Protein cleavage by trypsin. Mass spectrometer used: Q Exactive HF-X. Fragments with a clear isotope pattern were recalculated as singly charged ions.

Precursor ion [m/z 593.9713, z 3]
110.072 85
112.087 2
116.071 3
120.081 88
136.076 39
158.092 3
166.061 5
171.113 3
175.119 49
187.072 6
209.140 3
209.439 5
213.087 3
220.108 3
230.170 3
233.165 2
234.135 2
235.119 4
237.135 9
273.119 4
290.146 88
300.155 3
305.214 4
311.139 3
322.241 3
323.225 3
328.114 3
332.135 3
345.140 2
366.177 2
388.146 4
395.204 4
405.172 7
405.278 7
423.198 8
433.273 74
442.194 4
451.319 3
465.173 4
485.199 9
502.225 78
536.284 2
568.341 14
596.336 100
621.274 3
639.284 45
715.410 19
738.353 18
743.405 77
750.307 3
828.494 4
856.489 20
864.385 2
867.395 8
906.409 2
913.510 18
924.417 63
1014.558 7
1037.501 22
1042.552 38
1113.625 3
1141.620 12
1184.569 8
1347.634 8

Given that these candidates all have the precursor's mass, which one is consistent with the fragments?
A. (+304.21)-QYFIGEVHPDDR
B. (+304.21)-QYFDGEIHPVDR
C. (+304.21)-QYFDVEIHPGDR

A, (+304.21)-QYFIGEVHPDDR. The b and y ion matches total 18 for A, 8 for B and 8 for C.

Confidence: 0.99
Ions assigned: 175.119 y1 +R; 290.146 y2 +D; 405.172 y3 +D; 502.225 y4 +P; 639.284 y5 +H; 738.353 y6 +V; 867.395 y7 +E; 924.417 y8 +G; 1037.501 y9 +I; 1184.569 y10 +F; 1347.634 y11 +Y; 433.273 b1 +(+304.21)-Q; 596.336 b2 +Y; 743.405 b3 +F; 856.489 b4 +I; 913.510 b5 +G; 1042.552 b6 +E; 1141.620 b7 +V; 158.092 y1-NH3; 273.119 y2-NH3; 388.146 y3-NH3; 485.199 y4-NH3; 621.274 y5-H2O; 311.139 y5-H2O++; 906.409 y8-H2O; 405.278 a1; 568.341 a2; 715.410 a3; 828.494 a4; 1014.558 a6; 1113.625 a7; 171.113 internal-IG; 187.072 internal-GE; 209.140 internal-VH-CO; 213.087 internal-PD; 235.119 internal-HP; 237.135 internal-VH; 300.155 internal-IGE; 328.114 internal-PDD; 366.177 internal-EVH; 423.198 internal-GEVH; 465.173 internal-HPDD; 110.072 Imm-H; 112.087 Imm-R-NH3; 120.081 Imm-F; 136.076 Imm-Y; 305.214 whole tag